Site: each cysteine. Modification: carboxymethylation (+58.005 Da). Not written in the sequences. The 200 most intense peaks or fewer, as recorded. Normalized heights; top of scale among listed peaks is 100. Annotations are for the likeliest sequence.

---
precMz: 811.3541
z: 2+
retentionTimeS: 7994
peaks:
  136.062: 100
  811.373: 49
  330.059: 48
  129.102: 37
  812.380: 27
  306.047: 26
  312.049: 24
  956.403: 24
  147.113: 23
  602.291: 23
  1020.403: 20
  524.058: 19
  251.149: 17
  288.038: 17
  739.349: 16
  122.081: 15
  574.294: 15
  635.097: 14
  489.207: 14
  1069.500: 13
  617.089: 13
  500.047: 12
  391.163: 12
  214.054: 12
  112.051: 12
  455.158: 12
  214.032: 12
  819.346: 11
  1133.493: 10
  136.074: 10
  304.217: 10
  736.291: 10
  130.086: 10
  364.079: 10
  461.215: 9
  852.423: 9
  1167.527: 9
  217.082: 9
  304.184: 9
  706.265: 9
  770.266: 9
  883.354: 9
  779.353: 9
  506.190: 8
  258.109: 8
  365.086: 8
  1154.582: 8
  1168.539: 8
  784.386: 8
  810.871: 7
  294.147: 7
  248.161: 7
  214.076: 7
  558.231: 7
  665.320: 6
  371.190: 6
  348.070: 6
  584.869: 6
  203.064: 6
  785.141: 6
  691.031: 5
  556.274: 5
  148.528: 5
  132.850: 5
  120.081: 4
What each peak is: 129.102 is y1-H2O, 130.086 is y1-NH3, 136.074 is imm. Y, 147.113 is y1, 294.147 is y2, 391.163 is y3-CH4SO, 455.158 is y3, 461.215 is a4, 489.207 is b4, 506.190 is y4-CH4SO, 574.294 is a5, 602.291 is b5, 706.265 is y6-CH4SO, 739.349 is b6, 770.266 is y6, 779.353 is precursor-CH4SO++, 883.354 is y7, 1020.403 is y8, 1069.500 is y9-CH4SO, 1133.493 is y9, 1167.527 is b10, 1168.539 is b10 isotope
Sequence: YSTHLHLAEDCM[Oxidation]K
ID confidence: confident
Modifications: oxidation on M12; Elemental formula: C68H104N18O24S2; Precursor mass error: +1.5 ppm; Explained intensity: 32%

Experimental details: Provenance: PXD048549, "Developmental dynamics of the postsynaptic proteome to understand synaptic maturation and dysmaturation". Species in the dataset: Callithrix jacchus and Mus musculus. Sample conditions: health: normal; time: adult; extract: postsynaptic density fraction. The protease used was trypsin. Instrument: Q Exactive HF-X; fragmentation: HCD.